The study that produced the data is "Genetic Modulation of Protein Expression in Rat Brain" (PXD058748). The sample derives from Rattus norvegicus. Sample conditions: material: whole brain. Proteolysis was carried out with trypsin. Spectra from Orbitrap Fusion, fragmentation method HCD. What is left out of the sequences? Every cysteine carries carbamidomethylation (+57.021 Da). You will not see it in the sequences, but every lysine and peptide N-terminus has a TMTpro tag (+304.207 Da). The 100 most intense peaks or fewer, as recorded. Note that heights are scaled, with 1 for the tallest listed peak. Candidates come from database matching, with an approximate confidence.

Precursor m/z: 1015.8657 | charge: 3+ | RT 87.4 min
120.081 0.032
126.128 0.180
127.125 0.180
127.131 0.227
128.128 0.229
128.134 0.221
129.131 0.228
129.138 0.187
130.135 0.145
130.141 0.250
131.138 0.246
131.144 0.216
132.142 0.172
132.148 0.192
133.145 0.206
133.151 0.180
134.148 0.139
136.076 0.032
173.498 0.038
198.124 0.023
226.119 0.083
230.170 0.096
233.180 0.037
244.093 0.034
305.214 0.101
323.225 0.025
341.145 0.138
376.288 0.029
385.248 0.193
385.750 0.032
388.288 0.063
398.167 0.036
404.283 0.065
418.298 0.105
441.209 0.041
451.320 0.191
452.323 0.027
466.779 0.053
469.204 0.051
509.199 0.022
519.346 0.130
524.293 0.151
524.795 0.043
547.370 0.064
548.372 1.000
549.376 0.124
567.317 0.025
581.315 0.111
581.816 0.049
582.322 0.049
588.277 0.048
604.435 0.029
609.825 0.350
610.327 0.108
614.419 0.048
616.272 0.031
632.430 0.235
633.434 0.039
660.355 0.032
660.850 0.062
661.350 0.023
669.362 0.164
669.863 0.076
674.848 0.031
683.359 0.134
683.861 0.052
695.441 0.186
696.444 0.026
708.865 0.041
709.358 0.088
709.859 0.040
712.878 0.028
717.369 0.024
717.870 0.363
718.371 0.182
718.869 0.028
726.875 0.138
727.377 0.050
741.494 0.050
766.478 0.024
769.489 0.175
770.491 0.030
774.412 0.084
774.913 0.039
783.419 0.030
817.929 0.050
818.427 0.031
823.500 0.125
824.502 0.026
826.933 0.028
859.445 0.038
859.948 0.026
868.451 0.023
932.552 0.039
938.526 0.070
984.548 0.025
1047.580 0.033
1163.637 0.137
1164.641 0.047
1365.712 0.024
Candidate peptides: {"LTIHYDNGFSISTEPQDGAFPK": "99%"}
Formula: C126[13C]14H211N29[15N]4O42 | Calculated mass: 3044.5740 Da | Precursor error: +0.4 ppm | Bonds covered: 19 of 21 | Organism: Rattus norvegicus | Neutral mass: 3044.575 Da | Stretches of unproven order: T13-E14, P15-Q16
Assigned peaks: 120.081 [immonium F]; 126.128 [reporter ion]; 127.125 [reporter ion]; 127.131 [reporter ion]; 128.128 [reporter ion]; 128.134 [reporter ion]; 129.131 [reporter ion]; 129.138 [reporter ion]; 130.135 [reporter ion]; 130.141 [reporter ion]; 131.138 [reporter ion]; 131.144 [reporter ion]; 132.142 [reporter ion]; 132.148 [reporter ion]; 133.145 [reporter ion]; 133.151 [reporter ion]; 134.148 [reporter ion]; 136.076 [immonium Y]; 198.124 [int(PQ-CO)]; 226.119 [int(PQ)]; 244.093 [int(QD)]; 305.214 [cleaved tag]; 341.145 [int(PQD)]; 385.248 [b(4)^2+]; 385.750 [b(4)^2+ M+1]; 398.167 [int(PQDG)]; 418.298 [b(1)]; 451.320 [y(1)]; 452.323 [y(1) M+1]; 466.779 [b(5)^2+]; 469.204 [int(PQDGA)]; 519.346 [b(2)]; 524.293 [b(6)^2+]; 524.795 [b(6)^2+ M+1]; 548.372 [y(2)]; 549.376 [y(2) M+1]; 581.315 [b(7)^2+]; 581.816 [b(7)^2+ M+1]; 582.322 [b(7)^2+ M+2]; 604.435 [a(3)]; 609.825 [b(8)^2+]; 610.327 [b(8)^2+ M+1]; 614.419 [b(3)-H2O]; 616.272 [int(PQDGAF)]; 632.430 [b(3)]; 633.434 [b(3) M+1]; 674.848 [b(9)-NH3^2+]; 683.359 [b(9)^2+]; 683.861 [b(9)^2+ M+1]; 695.441 [y(3)]; 696.444 [y(3) M+1]; 717.870 [b(10)-H2O^2+]; 718.371 [b(10)-H2O^2+ M+1]; 718.869 [b(10)-H2O^2+ M+2]; 726.875 [b(10)^2+]; 727.377 [b(10)^2+ M+1]; 741.494 [a(4)]; 766.478 [y(4)]; 769.489 [b(4)]; 770.491 [b(4) M+1]; 774.412 [b(11)-H2O^2+]; 774.913 [b(11)-H2O^2+ M+1]; 783.419 [b(11)^2+]; 817.929 [b(12)-H2O^2+]; 818.427 [b(12)-H2O^2+ M+1]; 823.500 [y(5)]; 824.502 [y(5) M+1]; 826.933 [b(12)^2+]; 868.451 [b(13)-H2O^2+]; 932.552 [b(5)]; 938.526 [y(6)]; 1047.580 [b(6)]; 1163.637 [y(8)]; 1164.641 [y(8) M+1]; 1365.712 [b(9)]